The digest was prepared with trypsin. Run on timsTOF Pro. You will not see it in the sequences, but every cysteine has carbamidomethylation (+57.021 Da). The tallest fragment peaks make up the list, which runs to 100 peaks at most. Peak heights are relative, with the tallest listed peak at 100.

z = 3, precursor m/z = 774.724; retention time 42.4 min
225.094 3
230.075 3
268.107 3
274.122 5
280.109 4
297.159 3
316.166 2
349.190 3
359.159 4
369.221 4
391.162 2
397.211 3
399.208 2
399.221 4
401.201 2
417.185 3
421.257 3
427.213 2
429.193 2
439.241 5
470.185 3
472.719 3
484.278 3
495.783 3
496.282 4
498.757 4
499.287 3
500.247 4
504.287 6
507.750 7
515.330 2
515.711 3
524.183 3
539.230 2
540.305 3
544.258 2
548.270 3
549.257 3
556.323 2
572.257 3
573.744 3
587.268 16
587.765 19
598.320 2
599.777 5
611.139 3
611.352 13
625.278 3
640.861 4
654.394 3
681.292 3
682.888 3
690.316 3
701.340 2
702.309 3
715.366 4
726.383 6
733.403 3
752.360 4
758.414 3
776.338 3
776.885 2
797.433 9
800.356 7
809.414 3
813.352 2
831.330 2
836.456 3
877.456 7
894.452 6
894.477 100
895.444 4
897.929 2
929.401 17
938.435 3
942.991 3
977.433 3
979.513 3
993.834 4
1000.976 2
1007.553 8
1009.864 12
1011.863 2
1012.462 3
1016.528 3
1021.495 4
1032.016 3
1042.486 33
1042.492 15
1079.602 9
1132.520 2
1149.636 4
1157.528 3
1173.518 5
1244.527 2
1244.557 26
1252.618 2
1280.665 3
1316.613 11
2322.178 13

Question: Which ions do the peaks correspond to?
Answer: {"y3+ +HSR": 399.208, "y5+ +LV": 611.352, "y6+ +D": 726.383, "y7+ +A": 797.433, "y7++": 399.221, "y8+ +P": 894.477, "y9+ +L": 1007.553, "y9++": 504.287, "y11+ +AA": 1149.636, "y12+ +M": 1280.665, "b8+": 800.356, "b9+ +E": 929.401, "b10+ +I": 1042.486, "b11+ +M": 1173.518, "b12+ +A": 1244.557, "y8-NH3+": 877.456, "internal-MAA": 274.122, "internal-IMA": 316.166}

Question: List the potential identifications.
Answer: {"VPQM[+15.9949]AGAEEIMAALPADLVHSR": "98%"}

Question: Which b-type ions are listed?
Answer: b8, b9, b10, b11 and b12.

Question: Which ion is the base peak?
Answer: That's y8+ at m/z 894.477, in other words the last 8 residues (PADLVHSR), charge 1+.

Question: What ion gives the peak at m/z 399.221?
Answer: The ion at m/z 399.221 is y7++, corresponding to the last 7 residues (ADLVHSR), charge 2+.